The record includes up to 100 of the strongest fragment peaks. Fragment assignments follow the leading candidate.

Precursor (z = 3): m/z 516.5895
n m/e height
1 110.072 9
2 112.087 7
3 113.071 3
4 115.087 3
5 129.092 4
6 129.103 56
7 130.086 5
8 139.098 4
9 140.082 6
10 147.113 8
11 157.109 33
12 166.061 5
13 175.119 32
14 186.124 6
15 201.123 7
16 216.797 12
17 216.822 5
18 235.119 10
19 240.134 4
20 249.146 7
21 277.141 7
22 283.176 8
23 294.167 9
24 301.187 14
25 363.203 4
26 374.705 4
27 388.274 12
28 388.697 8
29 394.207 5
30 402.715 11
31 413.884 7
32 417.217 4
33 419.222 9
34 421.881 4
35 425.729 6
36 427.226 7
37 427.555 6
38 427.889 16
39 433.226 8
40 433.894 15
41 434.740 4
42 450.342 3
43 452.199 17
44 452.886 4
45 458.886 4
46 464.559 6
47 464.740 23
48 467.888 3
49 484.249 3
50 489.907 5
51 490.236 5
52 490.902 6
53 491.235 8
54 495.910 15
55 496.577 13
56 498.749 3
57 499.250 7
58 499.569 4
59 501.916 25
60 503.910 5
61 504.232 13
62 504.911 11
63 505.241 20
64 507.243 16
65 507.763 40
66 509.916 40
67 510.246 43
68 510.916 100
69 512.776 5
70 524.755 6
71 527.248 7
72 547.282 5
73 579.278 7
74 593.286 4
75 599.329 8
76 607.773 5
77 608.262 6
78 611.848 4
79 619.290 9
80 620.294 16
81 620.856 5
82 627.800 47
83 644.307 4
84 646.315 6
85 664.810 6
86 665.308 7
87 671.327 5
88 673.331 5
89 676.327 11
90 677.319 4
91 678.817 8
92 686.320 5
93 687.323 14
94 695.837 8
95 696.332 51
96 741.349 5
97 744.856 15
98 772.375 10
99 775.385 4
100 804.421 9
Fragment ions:
| m/z | ion |
|---|---|
| 510.92 | prec-NH3+++ |
| 696.33 | y13++ |
| 627.80 | y12++ |
| 157.11 | y1-H2O |
| 175.12 | y1 |
| 464.74 | y8++ |
| 620.29 | b6 |
| 687.32 | b13++ |
| 772.38 | y7 |
| 619.29 | y12-NH3++ |
| 110.07 | Imm-H |
| 294.17 | b2 |
| 388.70 | b7++ |
| 678.82 | b13-NH3++ |
| 579.28 | y11++ |
| 112.09 | Imm-R-NH3 |
| 277.14 | b2-NH3 |
| 464.56 | y13+++ |
| 524.76 | b10++ |
| 671.33 | y6 |
| 593.29 | b11++ |
| 363.20 | y3 |
Assignment: RHPGGDRTGNHTSR
Posterior probability: 0.99
Modified residues: none; Monoisotopic mass: 1546.7461 Da; Explained intensity: 36%; Backbone bonds with an ion: 9 of 13; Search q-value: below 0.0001; Source protein: La-related protein 1 (Larp1, Q6ZQ58); Protein positions: 632-645; Observed mass: 1546.747 Da

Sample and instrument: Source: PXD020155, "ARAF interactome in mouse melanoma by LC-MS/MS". The material is from Mus musculus. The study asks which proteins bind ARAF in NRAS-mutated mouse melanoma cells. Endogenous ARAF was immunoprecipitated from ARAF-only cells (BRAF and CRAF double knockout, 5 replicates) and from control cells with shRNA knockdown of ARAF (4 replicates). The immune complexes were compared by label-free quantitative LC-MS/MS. Sample conditions: strain: NRAS-mutated mouse melanoma cells; material: cultured melanoma cells; medium: HAM F-12 with 10% fetal bovine serum; extract: anti-ARAF immunoprecipitation, on-bead tryptic digest. Digestion protease: trypsin. Mass spectrometer Q Exactive HF-X, fragmentation HCD.